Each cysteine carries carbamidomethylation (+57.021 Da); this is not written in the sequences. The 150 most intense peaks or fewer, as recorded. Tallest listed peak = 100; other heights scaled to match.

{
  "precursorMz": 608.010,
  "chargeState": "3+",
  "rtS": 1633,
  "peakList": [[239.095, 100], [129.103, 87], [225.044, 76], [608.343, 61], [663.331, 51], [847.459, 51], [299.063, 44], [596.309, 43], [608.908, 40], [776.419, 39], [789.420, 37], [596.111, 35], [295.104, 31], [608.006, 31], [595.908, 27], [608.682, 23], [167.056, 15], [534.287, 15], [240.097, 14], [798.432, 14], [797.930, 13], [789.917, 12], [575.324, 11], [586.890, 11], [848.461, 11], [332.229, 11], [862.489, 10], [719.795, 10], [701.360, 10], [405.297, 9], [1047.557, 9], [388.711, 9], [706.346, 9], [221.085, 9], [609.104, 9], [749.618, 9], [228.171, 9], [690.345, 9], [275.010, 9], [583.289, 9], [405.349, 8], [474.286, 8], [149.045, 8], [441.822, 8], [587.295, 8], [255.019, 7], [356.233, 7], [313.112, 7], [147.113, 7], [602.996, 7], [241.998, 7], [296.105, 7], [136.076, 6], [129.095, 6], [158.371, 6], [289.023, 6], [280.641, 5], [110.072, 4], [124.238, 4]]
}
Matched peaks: y1-H2O (129.10), immonium Y (136.08), y1 (147.11), b2 (228.17), y3 (332.23), b3 (356.23), y7++ (388.71), y5 (534.29), prec+++ (608.01), prec+++ isotope (608.34), prec+++ 2nd isotope (608.68), y6 (663.33), y7 (776.42), y14-NH3++ (789.42), y14-NH3++ isotope (789.92), y14++ (797.93), y14++ isotope (798.43), y8 (847.46), y8 isotope (848.46), b7 (862.49), y10 (1047.56)
Interpretation: VKQYKQSLAIESDGKK
Confidence: very strong, 99%
Mods: none
Formula: C80H136N22O26
Explained intensity: 44%
Taxon: Homo sapiens

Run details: Sampled organism(s): Homo sapiens. Digestion was done with trypsin. Method used for fragmentation: HCD.